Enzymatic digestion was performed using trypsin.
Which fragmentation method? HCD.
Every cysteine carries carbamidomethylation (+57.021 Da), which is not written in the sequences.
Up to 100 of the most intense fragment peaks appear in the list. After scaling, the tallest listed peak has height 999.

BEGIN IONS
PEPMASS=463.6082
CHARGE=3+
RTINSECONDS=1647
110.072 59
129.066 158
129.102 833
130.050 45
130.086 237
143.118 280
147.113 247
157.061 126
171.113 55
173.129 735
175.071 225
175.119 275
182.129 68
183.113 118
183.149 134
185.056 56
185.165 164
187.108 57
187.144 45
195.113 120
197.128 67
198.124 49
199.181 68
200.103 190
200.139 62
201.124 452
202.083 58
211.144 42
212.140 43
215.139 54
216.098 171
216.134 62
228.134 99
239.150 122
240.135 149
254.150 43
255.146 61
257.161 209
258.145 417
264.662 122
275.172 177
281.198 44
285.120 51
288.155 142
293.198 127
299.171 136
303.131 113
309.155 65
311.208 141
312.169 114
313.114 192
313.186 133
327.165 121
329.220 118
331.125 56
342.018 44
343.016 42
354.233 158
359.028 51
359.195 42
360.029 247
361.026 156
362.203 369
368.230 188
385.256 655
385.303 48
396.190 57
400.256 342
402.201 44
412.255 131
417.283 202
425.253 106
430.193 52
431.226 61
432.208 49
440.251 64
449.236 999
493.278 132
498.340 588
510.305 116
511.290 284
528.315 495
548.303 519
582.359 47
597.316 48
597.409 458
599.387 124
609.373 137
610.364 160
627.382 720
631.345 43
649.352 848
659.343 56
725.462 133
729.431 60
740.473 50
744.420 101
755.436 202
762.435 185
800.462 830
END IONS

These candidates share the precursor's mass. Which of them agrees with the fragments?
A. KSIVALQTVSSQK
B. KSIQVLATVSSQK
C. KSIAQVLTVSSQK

The answer is KSIAQVLTVSSQK, option C.

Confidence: very strong
Annotation:
129.10 → y1-H2O
130.09 → y1-NH3
147.11 → y1
198.12 → b2-H2O
216.13 → b2
257.16 → y2-H2O
258.15 → y2-NH3
264.66 → b5++
275.17 → y2
285.12 → internal-SSQ-H2O
288.16 → internal-TVS
299.17 → internal-AQV
303.13 → internal-SSQ
311.21 → b3-H2O
313.19 → internal-IAQ
329.22 → b3
362.20 → y3
400.26 → b4
402.20 → internal-VSSQ
412.26 → b8-H2O++
431.23 → y4-H2O
432.21 → y4-NH3
449.24 → y4
510.31 → b5-H2O
511.29 → b5-NH3
528.32 → b5
548.30 → y5
599.39 → a6
609.37 → b6-H2O
627.38 → b6
631.35 → y6-H2O
649.35 → y6
740.47 → b7
744.42 → y7-H2O
762.44 → y7